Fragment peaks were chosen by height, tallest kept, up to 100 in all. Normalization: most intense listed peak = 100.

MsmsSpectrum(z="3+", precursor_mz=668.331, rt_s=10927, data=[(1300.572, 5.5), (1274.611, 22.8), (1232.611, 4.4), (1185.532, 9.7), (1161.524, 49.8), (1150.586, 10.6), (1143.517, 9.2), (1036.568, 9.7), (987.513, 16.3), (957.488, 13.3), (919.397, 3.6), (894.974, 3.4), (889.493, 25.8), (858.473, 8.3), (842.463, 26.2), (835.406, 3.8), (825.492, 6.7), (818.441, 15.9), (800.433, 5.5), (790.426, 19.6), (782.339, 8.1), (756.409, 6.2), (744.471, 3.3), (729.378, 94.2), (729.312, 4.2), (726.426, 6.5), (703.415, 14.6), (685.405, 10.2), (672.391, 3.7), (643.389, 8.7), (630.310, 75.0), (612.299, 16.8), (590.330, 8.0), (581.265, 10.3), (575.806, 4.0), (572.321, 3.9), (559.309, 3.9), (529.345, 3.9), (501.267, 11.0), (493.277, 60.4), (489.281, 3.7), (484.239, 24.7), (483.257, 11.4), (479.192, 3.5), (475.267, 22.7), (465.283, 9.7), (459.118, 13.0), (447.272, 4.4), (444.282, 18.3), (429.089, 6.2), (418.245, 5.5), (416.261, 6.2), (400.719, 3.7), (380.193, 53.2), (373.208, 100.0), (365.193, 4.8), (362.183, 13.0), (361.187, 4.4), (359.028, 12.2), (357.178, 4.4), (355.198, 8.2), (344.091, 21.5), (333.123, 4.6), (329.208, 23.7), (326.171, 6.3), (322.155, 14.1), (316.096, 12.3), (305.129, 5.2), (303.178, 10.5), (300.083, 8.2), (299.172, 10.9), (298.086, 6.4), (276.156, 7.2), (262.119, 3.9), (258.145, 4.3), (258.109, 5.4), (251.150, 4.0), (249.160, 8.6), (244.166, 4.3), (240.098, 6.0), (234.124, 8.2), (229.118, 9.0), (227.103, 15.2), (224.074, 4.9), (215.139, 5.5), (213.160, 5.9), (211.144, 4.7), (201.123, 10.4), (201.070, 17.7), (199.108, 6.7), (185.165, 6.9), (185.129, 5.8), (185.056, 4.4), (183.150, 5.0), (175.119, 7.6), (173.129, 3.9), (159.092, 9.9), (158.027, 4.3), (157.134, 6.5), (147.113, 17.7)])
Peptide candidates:
1. ELHIPIDC[Nethylmaleimide]DLVEQPEK [confident]
Mods: N-ethylmaleimide on C8 | Molecular formula: C88H139N21O30S | Monoisotopic mass: 2001.9717 Da | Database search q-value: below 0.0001 | Residues the ladder does not order: E1-H3
Assignments: 147.113 y1 +K, 276.156 y2 +E, 373.208 y3 +P, 501.267 y4 +Q, 630.310 y5 +E, 729.378 y6 +V, 365.193 y6 2+, 842.463 y7 +L, 957.488 y8 +D, 1300.572 y10 +DC[Nethylmaleimide], 380.193 b3 +ELH, 493.277 b4 +I, 590.330 b5 +P, 703.415 b6 +I, 818.441 b7 +D, 1161.524 b9 +C[Nethylmaleimide]D, 581.265 b9 2+, 1274.611 b10 +L, 258.145 y2-H2O, 355.198 y3-H2O, 483.257 y4-H2O, 484.239 y4-NH3, 612.299 y5-H2O, 362.183 b3-H2O, 475.267 b4-H2O, 572.321 b5-H2O, 685.405 b6-H2O, 800.433 b7-H2O, 400.719 b7-H2O 2+, 1143.517 b9-H2O, 215.139 a2, 465.283 a4, 183.150 IP-CO internal, 185.165 LV-CO internal, 199.108 PE-CO internal, 201.123 ID-CO internal, 211.144 IP internal, 213.160 LV internal, 227.103 PE internal, 229.118 ID internal, 240.098 EQ-H2O internal, 251.150 LH internal, 258.109 EQ internal, 316.096 DC[Nethylmaleimide]-CO internal, 326.171 PID internal, 344.091 DC[Nethylmaleimide] internal, 357.178 VEQ internal, 459.118 DC[Nethylmaleimide]D internal, 782.339 PIDC[Nethylmaleimide]DL internal
Probable co-eluting peptide: LANFVM[Oxidation]NLLQR/2 at m/z 667.87, with 175.119 y1, 185.129 b2, 299.172 b3, 303.178 y2, 416.261 y3, 529.345 y4, 643.389 y5, 790.426 y6, 889.493 y7, 1036.568 y8

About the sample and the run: Sample source (organism): Drosophila melanogaster. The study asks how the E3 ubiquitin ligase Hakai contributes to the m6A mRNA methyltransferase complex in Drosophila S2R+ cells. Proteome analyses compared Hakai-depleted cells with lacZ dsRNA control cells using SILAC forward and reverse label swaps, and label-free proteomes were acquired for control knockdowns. Recorded for this sample: strain: S2R+; material: cells; genotype: control knockdown (lacZ dsRNA). Cleaved with trypsin. Acquisition: HCD on Q Exactive Plus.